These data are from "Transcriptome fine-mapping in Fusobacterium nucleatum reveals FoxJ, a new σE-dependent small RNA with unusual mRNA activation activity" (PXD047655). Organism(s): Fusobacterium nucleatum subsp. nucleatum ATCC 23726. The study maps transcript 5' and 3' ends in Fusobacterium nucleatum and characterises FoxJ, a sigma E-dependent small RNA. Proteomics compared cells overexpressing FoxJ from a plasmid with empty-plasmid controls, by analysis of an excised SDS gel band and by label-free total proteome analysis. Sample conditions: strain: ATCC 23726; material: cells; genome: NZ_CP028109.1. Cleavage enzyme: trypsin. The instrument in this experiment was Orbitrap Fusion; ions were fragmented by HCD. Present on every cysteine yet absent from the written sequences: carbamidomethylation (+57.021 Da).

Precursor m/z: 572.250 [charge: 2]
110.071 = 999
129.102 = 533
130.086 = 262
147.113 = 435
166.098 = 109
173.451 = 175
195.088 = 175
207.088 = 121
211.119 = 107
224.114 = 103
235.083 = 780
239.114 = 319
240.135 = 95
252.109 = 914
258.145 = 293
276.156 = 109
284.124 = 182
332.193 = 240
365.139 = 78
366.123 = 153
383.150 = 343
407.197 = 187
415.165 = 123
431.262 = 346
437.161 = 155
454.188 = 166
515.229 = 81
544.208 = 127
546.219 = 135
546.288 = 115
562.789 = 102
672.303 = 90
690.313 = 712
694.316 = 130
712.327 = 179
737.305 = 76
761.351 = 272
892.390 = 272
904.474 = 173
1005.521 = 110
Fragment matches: 147.113 (y1 +K), 276.156 (y2 +E), 407.197 (y3 +M), 690.313 (y6 +PGE), 761.351 (y7 +A), 892.390 (y8 +M), 515.229 (y9^2+ +H), 252.109 (b2 +NH), 383.150 (b3 +M), 454.188 (b4 +A), 737.305 (b7 +PGE), 129.102 (y1-H2O), 130.086 (y1-NH3), 258.145 (y2-H2O), 672.303 (y6-H2O), 235.083 (b2-NH3), 365.139 (b3-H2O), 366.123 (b3-NH3), 437.161 (b4-NH3), 224.114 (a2), 284.124 (int. PGE), 415.165 (int. PGEM), 544.208 (int. PGEME), 110.071 (imm. H)
First choice: NHMAPGEMEK - firm
Modifications: none; Elemental formula: C46H74N14O16S2; Calculated monoisotopic mass: 1142.4849 Da; Explained intensity: 74%; Protein: Pyridine nucleotide-disulfide oxidoreductase (HMPREF0397_0780, D5RC45); Protein positions: 387-396; Protein's organism: Fusobacterium nucleatum; Precursor neutral mass: 1142.485 Da
Looks chimeric with: HTSGTIDVGQK [z=2] - 239.114 (b2), 332.193 (y3), 431.262 (y4), 546.288 (y5), 712.327 (b7), 904.474 (y9), 1005.521 (y10)